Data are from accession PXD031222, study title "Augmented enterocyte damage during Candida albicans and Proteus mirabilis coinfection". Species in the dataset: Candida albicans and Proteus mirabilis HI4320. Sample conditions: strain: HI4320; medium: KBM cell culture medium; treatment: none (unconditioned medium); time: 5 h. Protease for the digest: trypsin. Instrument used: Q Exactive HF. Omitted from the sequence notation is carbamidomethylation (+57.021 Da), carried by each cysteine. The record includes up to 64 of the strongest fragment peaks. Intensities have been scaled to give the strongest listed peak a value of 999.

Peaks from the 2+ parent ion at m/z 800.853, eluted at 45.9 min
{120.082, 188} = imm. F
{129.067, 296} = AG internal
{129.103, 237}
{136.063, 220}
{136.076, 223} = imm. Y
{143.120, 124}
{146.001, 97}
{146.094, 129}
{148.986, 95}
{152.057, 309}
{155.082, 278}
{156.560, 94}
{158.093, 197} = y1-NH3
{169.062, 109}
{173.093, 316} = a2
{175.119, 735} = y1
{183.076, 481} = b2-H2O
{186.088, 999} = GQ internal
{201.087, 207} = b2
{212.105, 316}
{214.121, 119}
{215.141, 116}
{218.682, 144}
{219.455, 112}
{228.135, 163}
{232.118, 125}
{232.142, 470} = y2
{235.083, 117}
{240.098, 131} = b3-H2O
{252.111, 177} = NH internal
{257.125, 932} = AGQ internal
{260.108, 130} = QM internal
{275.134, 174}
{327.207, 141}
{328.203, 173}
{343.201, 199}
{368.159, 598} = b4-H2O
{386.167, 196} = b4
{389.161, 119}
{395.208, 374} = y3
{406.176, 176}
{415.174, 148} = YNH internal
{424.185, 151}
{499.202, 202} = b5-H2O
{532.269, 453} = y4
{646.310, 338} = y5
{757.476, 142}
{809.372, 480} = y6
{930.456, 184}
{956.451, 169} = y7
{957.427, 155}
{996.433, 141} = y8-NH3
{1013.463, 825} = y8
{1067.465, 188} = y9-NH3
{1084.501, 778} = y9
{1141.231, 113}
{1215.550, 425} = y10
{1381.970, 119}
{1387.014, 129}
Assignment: EAGQMAGFYNHYGR [99%]
Theoretical neutral mass: 1599.6889 Da; Share of listed intensity explained: 69%; Bonds covered: 11 of 13; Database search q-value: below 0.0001; Source protein: Membrane-bound lytic murein transglycosylase A (mltA, B4F2F3); Species: Proteus mirabilis; Residues the ladder does not order: E1-A2, G3-Q4